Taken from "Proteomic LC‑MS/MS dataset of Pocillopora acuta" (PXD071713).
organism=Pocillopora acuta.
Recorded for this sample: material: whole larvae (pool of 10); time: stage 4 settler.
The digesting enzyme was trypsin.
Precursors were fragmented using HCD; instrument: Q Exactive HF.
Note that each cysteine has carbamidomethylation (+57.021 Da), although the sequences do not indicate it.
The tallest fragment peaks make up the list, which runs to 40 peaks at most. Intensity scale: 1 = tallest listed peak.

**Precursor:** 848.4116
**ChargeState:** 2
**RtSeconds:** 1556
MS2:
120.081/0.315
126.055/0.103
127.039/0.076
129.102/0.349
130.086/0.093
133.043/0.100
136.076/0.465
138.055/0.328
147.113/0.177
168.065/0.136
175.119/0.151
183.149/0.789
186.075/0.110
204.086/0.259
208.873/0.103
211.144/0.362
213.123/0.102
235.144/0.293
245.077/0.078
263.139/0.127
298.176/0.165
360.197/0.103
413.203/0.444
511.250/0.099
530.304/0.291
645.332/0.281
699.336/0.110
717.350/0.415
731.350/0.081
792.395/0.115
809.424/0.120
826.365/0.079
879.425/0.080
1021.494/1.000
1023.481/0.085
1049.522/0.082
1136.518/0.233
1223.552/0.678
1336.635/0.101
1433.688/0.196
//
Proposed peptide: YVPISDPDSNYQAVK - 99%
Mods: none | Elemental formula: C76H114N18O26 | Share of listed intensity explained: 66% | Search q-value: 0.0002 | Observed mass: 1694.809 Da | Residues whose order the peaks leave open: Y1-V2, P7-V14
Peaks accounted for: 147.113 [y1], 1021.494 [y9], 511.250 [y9++], 1136.518 [y10], 1223.552 [y11], 1336.635 [y12], 1433.688 [y13], 717.350 [y13++], 263.139 [b2], 129.102 [y1-H2O], 130.086 [y1-NH3], 792.395 [y7-NH3], 235.144 [a2], 183.149 [PI-CO internal], 211.144 [PI internal], 298.176 [PIS internal], 413.203 [PISD internal], 136.076 [imm Y]